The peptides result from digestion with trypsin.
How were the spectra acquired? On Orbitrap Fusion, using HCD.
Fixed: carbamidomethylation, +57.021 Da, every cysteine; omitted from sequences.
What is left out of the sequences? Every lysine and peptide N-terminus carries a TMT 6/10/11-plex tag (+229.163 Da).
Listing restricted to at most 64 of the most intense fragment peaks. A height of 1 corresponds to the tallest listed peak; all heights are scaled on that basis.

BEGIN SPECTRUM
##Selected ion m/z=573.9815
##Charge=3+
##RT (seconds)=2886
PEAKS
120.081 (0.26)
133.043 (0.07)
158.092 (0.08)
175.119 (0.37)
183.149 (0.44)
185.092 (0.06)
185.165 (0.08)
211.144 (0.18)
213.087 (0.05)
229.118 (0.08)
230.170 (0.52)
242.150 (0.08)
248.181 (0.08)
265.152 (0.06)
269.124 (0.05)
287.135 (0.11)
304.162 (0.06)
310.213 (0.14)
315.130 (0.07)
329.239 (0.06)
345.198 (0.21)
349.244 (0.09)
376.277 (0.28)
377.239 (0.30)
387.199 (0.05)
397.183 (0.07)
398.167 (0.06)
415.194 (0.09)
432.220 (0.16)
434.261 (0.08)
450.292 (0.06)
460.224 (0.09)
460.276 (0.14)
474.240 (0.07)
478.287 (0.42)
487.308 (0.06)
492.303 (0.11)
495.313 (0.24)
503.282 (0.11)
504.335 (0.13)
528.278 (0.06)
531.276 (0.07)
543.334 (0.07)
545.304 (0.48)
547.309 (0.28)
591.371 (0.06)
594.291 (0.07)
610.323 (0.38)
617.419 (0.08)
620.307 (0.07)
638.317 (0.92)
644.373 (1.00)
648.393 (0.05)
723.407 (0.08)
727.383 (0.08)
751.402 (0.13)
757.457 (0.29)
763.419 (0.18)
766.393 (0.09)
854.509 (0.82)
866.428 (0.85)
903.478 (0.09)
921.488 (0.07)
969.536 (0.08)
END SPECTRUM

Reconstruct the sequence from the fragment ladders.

Charge 3+ and m/z 573.9815 put the neutral mass of the precursor at 1718.923 Da.

We read the y series from the C-terminus, starting from water plus a proton (19.018):
y1 175.119: +156.101 = R
y2 304.162: +129.043 = E
y3 432.220: +128.058 = Q
y4 545.304: +113.084 = L/I
y5 644.373: +99.069 = V
y6 757.457: +113.084 = L/I
y7 854.509: +97.052 = P
y8 969.536: +115.027 = D
Gap between the last y ion and the whole peptide (MH+): 750.39 = a gap of unknown composition

We read the b series from the N-terminus, starting from a proton (1.007):
b1 377.239: +376.232 = F with the terminal +229.16
b2 478.287: +101.048 = T
b3 638.317: +160.030 = C(+57.02)
b4 751.402: +113.085 = L/I
b5 866.428: +115.026 = D

So the match is FTCIDPIVLQER, and its mass works out to 1718.923 Da. Note that the steps do not separate L from I.

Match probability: 99%
Fragment annotation: 175.119: y1 | 304.162: y2 | 432.220: y3 | 545.304: y4 | 644.373: y5 | 757.457: y6 | 854.509: y7 | 969.536: y8 | 377.239: b1 | 478.287: b2 | 638.317: b3 | 751.402: b4 | 866.428: b5 | 158.092: y1-NH3 | 287.135: y2-NH3 | 415.194: y3-NH3 | 528.278: y4-NH3 | 460.276: b2-H2O | 620.307: b3-H2O | 349.244: a1 | 450.292: a2 | 610.323: a3 | 723.407: a4 | 183.149: internal-PI-CO | 185.092: internal-DP-CO | 211.144: internal-PI | 213.087: internal-DP | 229.118: internal-ID | 242.150: internal-LQ | 310.213: internal-PIV | 120.081: imm(F) | 133.043: imm(C(cam)) | 230.170: intact tag